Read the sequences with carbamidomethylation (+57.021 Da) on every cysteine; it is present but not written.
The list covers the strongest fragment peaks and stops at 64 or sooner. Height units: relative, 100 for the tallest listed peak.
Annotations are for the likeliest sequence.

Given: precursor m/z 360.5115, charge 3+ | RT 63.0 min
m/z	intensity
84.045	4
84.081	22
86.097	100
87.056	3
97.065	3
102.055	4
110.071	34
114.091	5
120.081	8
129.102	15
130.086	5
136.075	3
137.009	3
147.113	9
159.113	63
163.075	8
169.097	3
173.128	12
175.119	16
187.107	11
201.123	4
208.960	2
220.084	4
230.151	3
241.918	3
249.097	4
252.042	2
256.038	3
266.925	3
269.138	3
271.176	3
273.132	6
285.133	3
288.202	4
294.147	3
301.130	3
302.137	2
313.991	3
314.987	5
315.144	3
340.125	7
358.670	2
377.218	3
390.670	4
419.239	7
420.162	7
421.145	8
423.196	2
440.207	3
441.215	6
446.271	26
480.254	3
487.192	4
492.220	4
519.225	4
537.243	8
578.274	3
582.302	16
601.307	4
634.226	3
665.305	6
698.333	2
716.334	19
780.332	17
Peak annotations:
147.113 y1
294.147 y2
441.215 y3
578.274 y4
665.305 y5
780.332 y6
390.670 y6++
440.207 y7++
201.123 b2
129.102 y1-H2O
130.086 y1-NH3
230.151 y2-CH4SO
377.218 y3-CH4SO
601.307 y5-CH4SO
716.334 y6-CH4SO
358.670 y6-CH4SO++
173.128 a2
340.125 internal-DSH
487.192 internal-DSHF
84.081 imm(K-NH3)
86.097 imm(L/I)
110.071 imm(H)
120.081 imm(F)
What it could be:
1. LSVDSHFM[Oxidation]K (99%)
PTMs: oxidation on M8 | Formula: C47H74N12O15S | Precursor mass error: +0.9 ppm | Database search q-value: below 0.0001 | Neutral mass: 1078.513 Da | Order not fixed by the main ion series: L1-S2

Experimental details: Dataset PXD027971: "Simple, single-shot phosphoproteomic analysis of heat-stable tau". The study covers Macaca mulatta and Rattus norvegicus. Conditions of this sample: material: dorsolateral prefrontal cortex; time: 15.5 years of age; age group: young; extract: heat-stable fraction, total lysate (unenriched). enzyme=trypsin. The measurements were made on Q Exactive.